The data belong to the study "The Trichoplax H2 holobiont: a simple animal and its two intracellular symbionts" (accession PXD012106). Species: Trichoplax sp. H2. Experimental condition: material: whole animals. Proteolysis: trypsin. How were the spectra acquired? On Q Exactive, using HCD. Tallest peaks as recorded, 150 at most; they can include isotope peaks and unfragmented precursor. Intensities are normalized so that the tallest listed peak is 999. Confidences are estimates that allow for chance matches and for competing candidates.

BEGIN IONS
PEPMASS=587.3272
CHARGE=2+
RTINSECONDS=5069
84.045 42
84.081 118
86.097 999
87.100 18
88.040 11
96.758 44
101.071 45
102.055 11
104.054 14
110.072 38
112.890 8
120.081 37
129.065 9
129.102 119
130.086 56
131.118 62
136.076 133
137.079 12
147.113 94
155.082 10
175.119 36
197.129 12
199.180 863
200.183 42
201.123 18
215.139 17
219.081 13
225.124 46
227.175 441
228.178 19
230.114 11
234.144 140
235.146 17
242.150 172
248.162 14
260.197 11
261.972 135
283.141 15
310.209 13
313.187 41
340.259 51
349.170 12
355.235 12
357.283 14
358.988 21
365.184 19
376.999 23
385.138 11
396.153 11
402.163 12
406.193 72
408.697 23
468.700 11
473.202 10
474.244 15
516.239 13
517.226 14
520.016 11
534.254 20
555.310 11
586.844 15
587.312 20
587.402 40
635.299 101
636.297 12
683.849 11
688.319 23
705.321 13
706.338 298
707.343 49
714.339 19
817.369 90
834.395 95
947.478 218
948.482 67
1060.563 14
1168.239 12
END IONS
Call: IILQATQGDSK (99%)
Chemical formula: C50H88N14O18
Precursor error: -0.2 ppm
Intensity explained: 82%
Bond coverage: 10 of 10
Protein: Apoptosis inhibitor 5 (TRIADDRAFT_62351, B3SDJ2)
Position in protein: 32-42
Residues whose order the peaks leave open: none
Peak identities:
* 84.045 = immonium Q-17
* 84.081 = immonium K-17
* 86.097 = immonium L/I
* 87.100 = immonium L/I isotope
* 88.040 = immonium D
* 101.071 = immonium Q
* 129.102 = y1-18
* 130.086 = y1-17
* 147.113 = y1
* 199.180 = a2
* 200.183 = a2 isotope
* 227.175 = b2
* 228.178 = b2 isotope
* 230.114 = int(TQ)
* 234.144 = y2
* 235.146 = y2 isotope
* 242.150 = int(LQ)
* 313.187 = int(LQA)
* 340.259 = b3
* 349.170 = y3
* 355.235 = int(ILQ)
* 402.163 = int(TQGD)
* 406.193 = y4
* 408.697 = y8-18^2+
* 474.244 = y9^2+
* 516.239 = y5-18
* 517.226 = y5-17
* 534.254 = y5
* 635.299 = y6
* 636.297 = y6 isotope
* 688.319 = y7-18
* 706.338 = y7
* 707.343 = y7 isotope
* 817.369 = y8-17
* 834.395 = y8
* 947.478 = y9
* 948.482 = y9 isotope
* 1060.563 = y10